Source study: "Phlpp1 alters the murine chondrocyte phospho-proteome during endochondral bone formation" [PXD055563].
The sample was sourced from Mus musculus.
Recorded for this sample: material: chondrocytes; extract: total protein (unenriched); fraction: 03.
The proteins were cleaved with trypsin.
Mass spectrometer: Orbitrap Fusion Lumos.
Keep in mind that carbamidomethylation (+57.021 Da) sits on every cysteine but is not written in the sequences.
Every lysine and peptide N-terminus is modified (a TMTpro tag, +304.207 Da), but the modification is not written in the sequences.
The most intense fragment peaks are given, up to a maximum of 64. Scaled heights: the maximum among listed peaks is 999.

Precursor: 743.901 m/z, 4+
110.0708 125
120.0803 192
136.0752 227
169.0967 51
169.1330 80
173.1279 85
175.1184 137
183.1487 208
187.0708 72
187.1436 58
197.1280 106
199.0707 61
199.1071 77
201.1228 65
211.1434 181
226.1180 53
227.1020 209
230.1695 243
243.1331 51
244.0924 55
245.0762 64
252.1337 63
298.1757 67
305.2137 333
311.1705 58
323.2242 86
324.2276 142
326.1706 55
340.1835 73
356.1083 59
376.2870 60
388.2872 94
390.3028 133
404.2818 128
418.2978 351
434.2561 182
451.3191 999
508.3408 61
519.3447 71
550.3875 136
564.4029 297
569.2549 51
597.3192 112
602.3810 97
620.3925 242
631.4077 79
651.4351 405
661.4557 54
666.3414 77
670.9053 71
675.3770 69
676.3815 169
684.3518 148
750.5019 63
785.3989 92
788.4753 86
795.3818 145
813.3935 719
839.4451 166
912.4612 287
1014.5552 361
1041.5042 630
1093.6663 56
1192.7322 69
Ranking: {"EYSEVEPIILSVGEEDEVSIK": 0.99}
Intensity explained: 59%
Bond coverage: 10 of 20
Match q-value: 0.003
Source protein: GDP-L-fucose synthase (Gfus, P23591)
Protein positions: 233-253
Taxon: Mus musculus
Precursor neutral mass: 2971.575 Da
Residues whose order the peaks leave open: P7-E17
Peak assignments:
136.0752: imm Y
173.1279: int(LS-CO)
183.1487: int(PI-CO)
187.0708: int(GE)
199.1071: int(EP-CO)
201.1228: int(LS)
211.1434: int(PI)
227.1020: int(EP)
245.0762: int(ED)
305.2137: cleaved tag
324.2276: int(PII)
326.1706: int(VEP)
340.1835: int(EPI)
434.2561: b1
451.3191: y1
564.4029: y2
597.3192: b2
651.4351: y3
666.3414: b3-H2O
684.3518: b3
750.5019: y4
785.3989: a4
795.3818: b4-H2O
813.3935: b4
912.4612: b5
1041.5042: b6